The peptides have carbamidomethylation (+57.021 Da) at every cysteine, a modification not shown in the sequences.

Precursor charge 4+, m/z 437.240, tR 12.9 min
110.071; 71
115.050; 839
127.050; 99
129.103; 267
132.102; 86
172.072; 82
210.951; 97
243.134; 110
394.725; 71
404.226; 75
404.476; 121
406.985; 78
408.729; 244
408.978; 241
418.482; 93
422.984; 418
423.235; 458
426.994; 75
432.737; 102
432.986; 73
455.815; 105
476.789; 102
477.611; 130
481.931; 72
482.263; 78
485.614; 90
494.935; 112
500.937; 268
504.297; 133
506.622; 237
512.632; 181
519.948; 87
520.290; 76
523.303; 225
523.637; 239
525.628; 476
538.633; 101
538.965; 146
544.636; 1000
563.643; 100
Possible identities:
1) GGGGSAGRKPLKSGM[Oxidation]KEL, 90%
Elemental formula: C72H128N24O24S
Calculated monoisotopic mass: 1744.9254 Da
Matched intensity: 61%
Bonds covered: 7 of 17
Precursor neutral mass: 1744.931 Da
Peak labels: 132.102 y1, 477.611 y13³⁺, 506.622 y14³⁺, 525.628 y15³⁺, 544.636 y16³⁺, 408.729 y16⁴⁺, 563.643 y17³⁺, 422.984 y17⁴⁺, 115.050 b2, 172.072 b3, 404.226 b14³⁺, 243.134 y2-H2O, 432.737 parent-H2O⁴⁺, 432.986 parent-NH3⁴⁺, 408.978 y16⁴⁺ 13C, 423.235 y17⁴⁺ 13C

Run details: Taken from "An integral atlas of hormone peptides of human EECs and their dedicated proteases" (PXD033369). The sample was prepared from Homo sapiens. Sample details: genotype: wild type. Protease digestion: not performed. MS/MS acquired on Orbitrap Exploris 480.